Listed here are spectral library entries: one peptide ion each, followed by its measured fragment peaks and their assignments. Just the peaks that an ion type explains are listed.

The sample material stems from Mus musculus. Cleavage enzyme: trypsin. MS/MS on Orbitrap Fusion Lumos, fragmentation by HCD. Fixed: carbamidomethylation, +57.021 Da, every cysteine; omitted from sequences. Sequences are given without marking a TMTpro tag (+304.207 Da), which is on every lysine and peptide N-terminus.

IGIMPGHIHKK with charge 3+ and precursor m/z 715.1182
719.45 100 (b4)
588.41 82 (b3)
418.30 75 (b1)
305.21 73 (intact tag)
451.32 69 (y1)
712.95 66 (y7++)
110.07 50 (H immonium)
1020.68 49 (y3)
510.84 47 (y3++)
475.32 46 (b2)
1424.90 36 (y7)
1010.57 33 (b7)
883.62 32 (y2)
390.30 32 (a1)
863.53 27 (y10++)
567.39 24 (y4++)
873.52 24 (b6)
560.41 21 (a3)
778.48 20 (y8++)
1123.66 17 (b8)
982.58 16 (a7)
635.91 15 (y5++)
1133.76 15 (y4)
505.79 15 (b7++)
Match probability: 99%

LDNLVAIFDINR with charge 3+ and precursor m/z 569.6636
647.37 100 (b3)
760.45 72 (b4)
848.46 66 (y7)
664.34 40 (y5)
402.25 29 (y3)
777.43 24 (y6)
517.27 18 (y4)
533.33 17 (b2)
732.46 15 (a4)
120.08 12 (F immonium)
947.53 12 (y8)
175.12 11 (y1)
859.52 10 (b5)
930.56 10 (b6)
418.30 10 (b1)
157.13 8 (internal-AI-CO)
272.14 7 (y2-NH3)
447.22 6 (internal-AIFD)
619.37 5 (a3)
305.21 4 (intact tag)
263.10 4 (internal-FD)
376.19 4 (internal-IFD)
289.16 3 (y2)
185.13 3 (internal-AI)
385.22 3 (y3-NH3)
831.44 2 (y7-NH3)
500.25 2 (y4-NH3)
158.09 2 (y1-NH3)
390.30 2 (a1)
630.34 2 (b3-NH3)
235.11 1 (internal-FD-CO)
Match probability: 99%

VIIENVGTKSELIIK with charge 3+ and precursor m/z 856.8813
404.28 100 (b1)
451.32 87 (y1)
517.37 73 (b2)
564.40 62 (y2)
305.21 50 (intact tag)
630.45 34 (b3)
947.07 33 (b12++ M+1)
677.49 33 (y3)
376.29 33 (a1)
873.53 33 (b5)
759.50 31 (b4)
972.61 25 (b6)
946.57 24 (b12++)
1006.65 21 (y6)
799.51 19 (y9++ M+1)
790.57 19 (y4)
1003.11 17 (b13++)
1083.18 14 (y14++)
906.07 14 (y11++ M+1)
799.01 13 (y9++)
851.21 13 (precursor-NH3+++)
781.99 11 (b9++)
890.03 11 (b11++)
1597.03 10 (y9)
1029.63 8 (b7)
905.57 8 (y11++)
Match probability: 99%

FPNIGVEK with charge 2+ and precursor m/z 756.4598
452.28 100 (b1)
1060.63 84 (y7)
424.29 52 (a1)
451.32 48 (y1)
736.45 41 (y4)
305.21 35 (intact tag)
580.36 29 (y2)
663.38 16 (b3)
776.46 14 (b4)
849.54 13 (y5)
748.47 10 (a4)
212.10 10 (internal-PN)
679.43 10 (y3)
833.49 9 (b5)
1061.60 8 (b7)
120.08 7 (F immonium)
932.56 6 (b6)
562.36 6 (y2-H2O)
747.45 5 (precursor-H2O++)
963.58 5 (y6)
Match probability: 99%

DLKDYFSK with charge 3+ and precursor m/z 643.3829
451.32 100 (y1)
540.83 54 (b4++)
848.49 49 (y4)
420.24 38 (b1)
305.22 34 (intact tag)
538.35 32 (y2)
754.95 24 (y7++)
120.08 18 (F immonium)
685.42 18 (y3)
963.51 18 (y5)
136.08 17 (Y immonium)
695.90 13 (b6++)
661.42 12 (internal-LKD)
1080.66 11 (b4)
622.36 11 (b5++)
Match probability: 99%